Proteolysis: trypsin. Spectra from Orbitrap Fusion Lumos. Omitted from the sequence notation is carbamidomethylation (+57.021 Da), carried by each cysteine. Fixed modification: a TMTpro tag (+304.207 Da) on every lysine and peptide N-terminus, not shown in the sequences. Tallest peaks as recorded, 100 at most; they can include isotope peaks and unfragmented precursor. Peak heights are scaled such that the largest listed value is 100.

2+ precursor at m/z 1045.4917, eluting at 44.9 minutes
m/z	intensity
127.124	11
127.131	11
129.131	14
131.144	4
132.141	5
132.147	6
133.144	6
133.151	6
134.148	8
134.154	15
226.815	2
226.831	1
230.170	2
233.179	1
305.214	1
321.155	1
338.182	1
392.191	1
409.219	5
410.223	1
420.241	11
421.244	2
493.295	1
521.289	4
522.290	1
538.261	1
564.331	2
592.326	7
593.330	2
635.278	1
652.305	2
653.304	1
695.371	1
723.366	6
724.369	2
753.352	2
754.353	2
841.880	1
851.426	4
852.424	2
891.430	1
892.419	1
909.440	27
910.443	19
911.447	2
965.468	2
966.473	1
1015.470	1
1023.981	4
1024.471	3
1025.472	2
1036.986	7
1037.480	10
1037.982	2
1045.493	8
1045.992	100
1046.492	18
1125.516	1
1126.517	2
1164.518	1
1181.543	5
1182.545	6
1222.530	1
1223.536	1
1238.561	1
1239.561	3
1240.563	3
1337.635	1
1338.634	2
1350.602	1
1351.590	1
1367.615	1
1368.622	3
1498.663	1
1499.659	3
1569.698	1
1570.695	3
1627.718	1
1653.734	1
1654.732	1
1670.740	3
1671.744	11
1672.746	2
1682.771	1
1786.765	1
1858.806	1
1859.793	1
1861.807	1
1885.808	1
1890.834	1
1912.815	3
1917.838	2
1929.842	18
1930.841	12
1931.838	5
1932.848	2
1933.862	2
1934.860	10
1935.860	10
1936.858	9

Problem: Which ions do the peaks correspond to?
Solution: 338.182 (y2 +YR), 409.219 (y3 +A), 538.261 (y4 +E), 652.305 (y5 +N), 753.352 (y6 +T), 909.440 (y8 +GV), 1125.516 (y10 +TD), 1239.561 (y11 +N), 1367.615 (y12 +Q), 1498.663 (y13 +M), 1569.698 (y14 +A), 1670.740 (y15 +T), 420.241 (b1 +D), 521.289 (b2 +T), 592.326 (b3 +A), 723.366 (b4 +M), 851.426 (b5 +Q), 965.468 (b6 +N), 1181.543 (b8 +TD), 1238.561 (b9 +G), 1337.635 (b10 +V), 321.155 (y2-NH3), 392.191 (y3-NH3), 635.278 (y5-NH3), 891.430 (y8-H2O), 892.419 (y8-NH3), 1222.530 (y11-NH3), 1350.602 (y12-NH3), 1164.518 (b8-NH3), 493.295 (a2), 564.331 (a3), 695.371 (a4), 1036.986 (precursor-NH3 2+), 1045.493 (precursor 2+), 305.214 (intact tag), 127.124 (tag reporter), 127.131 (tag reporter), 129.131 (tag reporter), 131.144 (tag reporter), 132.141 (tag reporter), 132.147 (tag reporter), 133.144 (tag reporter), 133.151 (tag reporter), 134.148 (tag reporter), 134.154 (tag reporter), 410.223 (y3 iso1), 421.244 (b1 iso1), 522.290 (b2 iso1), 593.330 (b3 iso1), 653.304 (y5 iso1), 724.369 (b4 iso1), 754.353 (y6 iso1), 852.424 (b5 iso1), 910.443 (y8 iso1), 911.447 (y8 iso2), 966.473 (b6 iso1), 1037.480 (precursor-NH3 2+ iso1), 1037.982 (precursor-NH3 2+ iso2), 1182.545 (b8 iso1), 1223.536 (y11-NH3 iso1), 1240.563 (y11 iso1)

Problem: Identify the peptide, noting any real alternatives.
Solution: DTAMQNTDGVTNEAYR, probability 0.99

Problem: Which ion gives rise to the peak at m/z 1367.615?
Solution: m/z 1367.615 is due to y12, that is, the last 12 residues (QNTDGVTNEAYR), charge 1+.

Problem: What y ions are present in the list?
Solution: y2, y3, y4, y5, y6, y8, y10, y11, y12, y13, y14 and y15.

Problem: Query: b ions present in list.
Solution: b1, b2, b3, b4, b5, b6, b8, b9 and b10.